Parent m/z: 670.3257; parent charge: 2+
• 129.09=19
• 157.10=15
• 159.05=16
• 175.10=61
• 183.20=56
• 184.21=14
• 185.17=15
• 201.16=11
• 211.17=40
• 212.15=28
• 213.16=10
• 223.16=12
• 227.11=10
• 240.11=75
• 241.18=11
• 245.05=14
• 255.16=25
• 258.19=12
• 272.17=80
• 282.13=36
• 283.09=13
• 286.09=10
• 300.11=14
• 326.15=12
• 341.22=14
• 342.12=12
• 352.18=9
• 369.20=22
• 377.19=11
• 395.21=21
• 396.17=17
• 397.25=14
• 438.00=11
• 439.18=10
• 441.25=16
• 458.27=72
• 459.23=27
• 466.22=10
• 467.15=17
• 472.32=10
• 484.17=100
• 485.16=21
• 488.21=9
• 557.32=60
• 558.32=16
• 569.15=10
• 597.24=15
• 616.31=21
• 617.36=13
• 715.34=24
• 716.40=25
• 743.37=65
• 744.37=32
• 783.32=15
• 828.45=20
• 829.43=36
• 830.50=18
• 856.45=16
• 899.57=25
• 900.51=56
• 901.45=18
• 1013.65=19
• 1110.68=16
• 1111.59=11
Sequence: [Dehydrated]-EQEDLWVWPR
Probability: 99%
Calculated monoisotopic mass: 1338.6357 Da; Mass error: +0.9 ppm; Backbone bonds with an ion: 8 of 9; Taxon: Mus musculus
Peak labels:
  157.10 y1-H2O
  159.05 immonium W
  175.10 y1
  223.16 b2-NH3
  240.11 b2
  255.16 y2-NH3
  272.17 y2
  341.22 a3
  352.18 b3-NH3
  369.20 b3
  441.25 y3-NH3
  458.27 y3
  459.23 y3+i
  466.22 b4-H2O
  467.15 b4-NH3
  484.17 b4
  485.16 b4+i
  557.32 y4
  558.32 y4+i
  597.24 b5
  743.37 y5
  744.37 y5+i
  783.32 b6
  856.45 y6

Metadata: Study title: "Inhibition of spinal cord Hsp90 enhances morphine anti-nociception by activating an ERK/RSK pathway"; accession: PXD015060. The sample comes from Mus musculus. Sample details: material: spinal cord lysate; extract: SDS-PAGE gel slice, in-gel trypsin digest. Instrument: Orbitrap Fusion Lumos. Low-resolution MS/MS; allow 0.5 m/z on fragment masses.